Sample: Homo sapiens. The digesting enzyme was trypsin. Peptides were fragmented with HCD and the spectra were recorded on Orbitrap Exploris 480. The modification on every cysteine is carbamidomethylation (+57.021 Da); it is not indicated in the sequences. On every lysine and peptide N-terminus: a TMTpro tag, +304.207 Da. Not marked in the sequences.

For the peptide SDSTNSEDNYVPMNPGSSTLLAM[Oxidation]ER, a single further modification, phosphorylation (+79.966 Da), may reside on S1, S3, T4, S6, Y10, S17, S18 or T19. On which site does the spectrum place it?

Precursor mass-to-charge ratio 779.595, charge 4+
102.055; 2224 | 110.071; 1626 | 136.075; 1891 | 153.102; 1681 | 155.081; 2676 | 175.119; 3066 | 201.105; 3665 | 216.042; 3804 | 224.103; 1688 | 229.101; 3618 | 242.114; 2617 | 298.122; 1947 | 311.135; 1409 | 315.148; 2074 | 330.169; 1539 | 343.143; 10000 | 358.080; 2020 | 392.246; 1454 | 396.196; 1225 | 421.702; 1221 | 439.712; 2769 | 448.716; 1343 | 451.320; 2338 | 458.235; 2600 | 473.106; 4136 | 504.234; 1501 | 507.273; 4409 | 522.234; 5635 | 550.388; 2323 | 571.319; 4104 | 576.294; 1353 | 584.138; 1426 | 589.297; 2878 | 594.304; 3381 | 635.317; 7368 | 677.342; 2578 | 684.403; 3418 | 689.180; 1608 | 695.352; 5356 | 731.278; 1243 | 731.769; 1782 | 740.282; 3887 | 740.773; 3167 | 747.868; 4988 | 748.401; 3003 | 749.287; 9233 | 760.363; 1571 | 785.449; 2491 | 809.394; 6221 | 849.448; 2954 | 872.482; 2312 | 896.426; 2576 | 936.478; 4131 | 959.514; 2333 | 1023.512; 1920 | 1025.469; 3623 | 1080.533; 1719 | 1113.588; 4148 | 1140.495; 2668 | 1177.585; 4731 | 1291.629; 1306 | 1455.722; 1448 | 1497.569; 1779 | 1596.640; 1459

Modification site Y10, peptide SDSTNSEDNY[Phospho]VPMNPGSSTLLAM[Oxidation]ER. The site that agrees with b6 at 896.426, b7 at 1025.469 and b8 at 1140.495 is Y10 and not S6. Localization to Y10 is in line with b4 at 695.352, b5 at 809.394 and b7 at 1025.469; localization to T4 is not. A fit to b4 at 695.352, b5 at 809.394 and b7 at 1025.469 is obtained with Y10 and not with S3.

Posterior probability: 99%
Marked peaks: 102.055 -> immonium E, 136.075 -> immonium Y, 155.081 -> internal PG, 175.119 -> y1, 201.105 -> internal PM-CO, 216.042 -> immonium Y(ph), 224.103 -> internal PGS-H2O, 229.101 -> internal PM, 242.114 -> internal PGS, 343.143 -> internal PMN, 358.080 -> internal NY[Phospho], 392.246 -> b1, 458.235 -> y4-CH4SO, 473.106 -> internal DNY[Phospho], 507.273 -> b2, 522.234 -> y4, 571.319 -> y5-CH4SO, 576.294 -> b3-H2O, 589.297 -> y11^2+, 594.304 -> b3, 635.317 -> y5, 677.342 -> b4-H2O, 684.403 -> y6-CH4SO, 695.352 -> b4, 748.401 -> y6, 760.363 -> y14^2+, 785.449 -> y7-CH4SO, 809.394 -> b5, 849.448 -> y7, 872.482 -> y8-CH4SO, 896.426 -> b6, 936.478 -> y8, 959.514 -> y9-CH4SO, 1023.512 -> y9, 1025.469 -> b7, 1080.533 -> y10, 1113.588 -> y11-CH4SO, 1140.495 -> b8, 1177.585 -> y11, 1291.629 -> y12, 1455.722 -> y14-CH4SO, 1497.569 -> b10, 1596.640 -> b11